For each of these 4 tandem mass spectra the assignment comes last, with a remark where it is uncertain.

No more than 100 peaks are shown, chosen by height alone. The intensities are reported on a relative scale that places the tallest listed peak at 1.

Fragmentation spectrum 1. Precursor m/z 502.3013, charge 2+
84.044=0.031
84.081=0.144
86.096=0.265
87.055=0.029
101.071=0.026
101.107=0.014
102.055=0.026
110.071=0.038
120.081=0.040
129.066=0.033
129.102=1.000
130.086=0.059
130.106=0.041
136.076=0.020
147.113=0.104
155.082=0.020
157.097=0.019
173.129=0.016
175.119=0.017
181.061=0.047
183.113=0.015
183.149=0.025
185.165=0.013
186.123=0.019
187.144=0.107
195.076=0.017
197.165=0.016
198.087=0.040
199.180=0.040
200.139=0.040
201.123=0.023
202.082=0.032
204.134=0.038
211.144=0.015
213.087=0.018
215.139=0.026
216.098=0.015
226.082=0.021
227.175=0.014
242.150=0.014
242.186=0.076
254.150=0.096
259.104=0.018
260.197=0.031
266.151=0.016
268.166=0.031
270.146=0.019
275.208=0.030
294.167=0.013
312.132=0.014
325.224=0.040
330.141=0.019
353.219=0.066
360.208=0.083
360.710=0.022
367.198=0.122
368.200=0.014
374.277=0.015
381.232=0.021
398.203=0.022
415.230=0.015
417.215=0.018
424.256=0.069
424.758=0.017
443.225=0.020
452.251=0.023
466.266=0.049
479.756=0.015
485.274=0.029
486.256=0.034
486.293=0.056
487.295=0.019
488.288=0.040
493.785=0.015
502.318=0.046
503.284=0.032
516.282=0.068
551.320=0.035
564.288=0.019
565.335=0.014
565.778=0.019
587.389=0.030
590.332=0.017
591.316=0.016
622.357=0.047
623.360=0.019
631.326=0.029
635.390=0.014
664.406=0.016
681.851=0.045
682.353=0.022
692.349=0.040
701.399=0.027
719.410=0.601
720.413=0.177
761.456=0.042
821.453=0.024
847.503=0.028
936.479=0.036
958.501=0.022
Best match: [Acetyl]-IKPGVVYGK isolated at M+1
Est. probability: 90%
Annotated peaks:
y_1-H2O	129.102
y_7	719.410
Imm-L/I	86.096
y_7 iso1	720.413
Imm-K-NH3	84.081
y_3	367.198
y_1	147.113
internal-PGV	254.150
y_7 2+	360.208
y_8 2+	424.256
internal-PGVVY	516.282
internal-PGVV	353.219
y_1-NH3	130.086
y_4	466.266
y_6	622.357
y_1-H2O iso1	130.106
y_2	204.134
y_8	847.503
y_7 2+ iso1	360.710
Imm-Y	136.076
y_2-H2O	186.123
y_6 iso1	623.360
y_8 2+ iso1	424.758
y_3 iso1	368.200
Imm-K	101.107
y_5	565.335

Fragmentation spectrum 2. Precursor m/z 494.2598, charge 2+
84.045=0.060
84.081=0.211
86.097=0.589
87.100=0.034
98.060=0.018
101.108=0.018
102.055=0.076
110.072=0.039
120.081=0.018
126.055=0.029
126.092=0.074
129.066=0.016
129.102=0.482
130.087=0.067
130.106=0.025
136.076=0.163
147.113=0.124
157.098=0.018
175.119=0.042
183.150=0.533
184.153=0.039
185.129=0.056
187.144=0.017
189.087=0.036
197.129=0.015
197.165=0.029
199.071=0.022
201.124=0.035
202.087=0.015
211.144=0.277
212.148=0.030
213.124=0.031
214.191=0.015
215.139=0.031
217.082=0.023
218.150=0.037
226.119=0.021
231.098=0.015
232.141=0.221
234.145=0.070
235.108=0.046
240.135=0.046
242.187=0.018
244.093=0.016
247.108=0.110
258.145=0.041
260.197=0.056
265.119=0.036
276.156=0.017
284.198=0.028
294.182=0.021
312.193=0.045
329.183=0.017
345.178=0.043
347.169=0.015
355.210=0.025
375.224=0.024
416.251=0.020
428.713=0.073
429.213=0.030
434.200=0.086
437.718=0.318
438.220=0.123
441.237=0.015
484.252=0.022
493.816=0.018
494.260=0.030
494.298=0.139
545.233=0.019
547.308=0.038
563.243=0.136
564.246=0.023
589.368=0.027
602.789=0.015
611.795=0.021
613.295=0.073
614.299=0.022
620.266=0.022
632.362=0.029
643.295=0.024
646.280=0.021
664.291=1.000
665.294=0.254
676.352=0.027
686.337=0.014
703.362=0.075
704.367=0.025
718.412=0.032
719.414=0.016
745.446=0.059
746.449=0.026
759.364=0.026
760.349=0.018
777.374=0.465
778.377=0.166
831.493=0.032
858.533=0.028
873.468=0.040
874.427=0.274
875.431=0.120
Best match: IPITESN[Deamidated]GR
Est. probability: 99%
Annotated peaks:
y_6	664.291
Imm-L/I	86.097
a_2	183.150
y_7	777.374
y_8 2+	437.718
b_2	211.144
y_8	874.427
y_6 iso1	665.294
y_2	232.141
y_7 iso1	778.377
y_5	563.243
y_8 2+ iso1	438.220
y_8 iso1	875.431
y_4	434.200
Imm-E	102.055
y_8-H2O 2+	428.713
Imm-E-H2O	84.045
internal-PIT	312.193
y_1	175.119
a_2 iso1	184.153
internal-ES-CO	189.087
Imm-L/I iso1	87.100
internal-IT	215.139
b_2 iso1	212.148
y_8-H2O 2+ iso1	429.213
precursor 2+	494.260
y_7-H2O	759.364
internal-PITESN[Deamidated]	643.295
internal-ES	217.082
y_5 iso1	564.246
internal-ES-H2O	199.071
y_6-H2O	646.280
internal-PIT-H2O	294.182
y_5-H2O	545.233
y_7-NH3	760.349
internal-IT-CO	187.144
internal-TE	231.098
y_3	347.169
internal-PITE	441.237
internal-IT-H2O	197.129

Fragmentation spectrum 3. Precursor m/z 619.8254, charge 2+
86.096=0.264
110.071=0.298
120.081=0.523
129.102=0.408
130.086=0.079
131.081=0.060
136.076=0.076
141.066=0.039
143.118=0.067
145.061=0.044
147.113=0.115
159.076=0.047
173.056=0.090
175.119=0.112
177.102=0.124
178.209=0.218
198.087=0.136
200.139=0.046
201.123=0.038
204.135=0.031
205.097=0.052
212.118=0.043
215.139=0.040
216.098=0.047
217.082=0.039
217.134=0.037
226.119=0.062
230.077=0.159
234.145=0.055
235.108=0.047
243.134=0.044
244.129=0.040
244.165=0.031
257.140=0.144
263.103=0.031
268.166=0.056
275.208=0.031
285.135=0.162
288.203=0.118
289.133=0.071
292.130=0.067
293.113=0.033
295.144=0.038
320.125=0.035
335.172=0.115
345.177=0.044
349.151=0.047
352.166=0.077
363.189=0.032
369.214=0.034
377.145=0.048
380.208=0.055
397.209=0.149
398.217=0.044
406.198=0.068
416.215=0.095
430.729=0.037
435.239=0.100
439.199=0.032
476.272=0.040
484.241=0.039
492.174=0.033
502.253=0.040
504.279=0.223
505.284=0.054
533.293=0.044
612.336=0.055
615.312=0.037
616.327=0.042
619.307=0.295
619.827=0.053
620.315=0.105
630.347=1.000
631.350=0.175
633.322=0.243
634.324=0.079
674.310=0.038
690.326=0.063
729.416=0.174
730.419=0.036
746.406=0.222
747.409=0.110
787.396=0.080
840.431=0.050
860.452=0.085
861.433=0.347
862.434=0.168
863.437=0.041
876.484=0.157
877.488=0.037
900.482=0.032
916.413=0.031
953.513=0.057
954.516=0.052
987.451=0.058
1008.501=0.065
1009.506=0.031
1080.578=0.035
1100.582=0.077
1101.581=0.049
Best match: HFLYEIC[Carbamidomethyl]KK isolated at M+1
Est. probability: 99%
Annotated peaks:
Imm-F	120.081
y_1-H2O	129.102
Imm-H	110.071
Imm-L/I	86.096
b_2	285.135
a_2	257.140
y_1	147.113
y_3	435.239
y_1-NH3	130.086
y_8	1100.582
Imm-Y	136.076
internal-LYE	406.198
b_5	690.326
y_7	953.513
b_3-H2O	380.208
y_7 iso1	954.516
y_6	840.431
y_8 iso1	1101.581
y_2	275.208

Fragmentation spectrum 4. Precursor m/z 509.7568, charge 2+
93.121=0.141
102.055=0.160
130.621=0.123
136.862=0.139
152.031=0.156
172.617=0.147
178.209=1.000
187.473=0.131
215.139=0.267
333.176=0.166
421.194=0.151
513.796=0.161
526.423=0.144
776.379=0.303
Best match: none found

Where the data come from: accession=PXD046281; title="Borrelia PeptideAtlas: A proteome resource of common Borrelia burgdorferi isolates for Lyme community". The material is from Borreliella burgdorferi. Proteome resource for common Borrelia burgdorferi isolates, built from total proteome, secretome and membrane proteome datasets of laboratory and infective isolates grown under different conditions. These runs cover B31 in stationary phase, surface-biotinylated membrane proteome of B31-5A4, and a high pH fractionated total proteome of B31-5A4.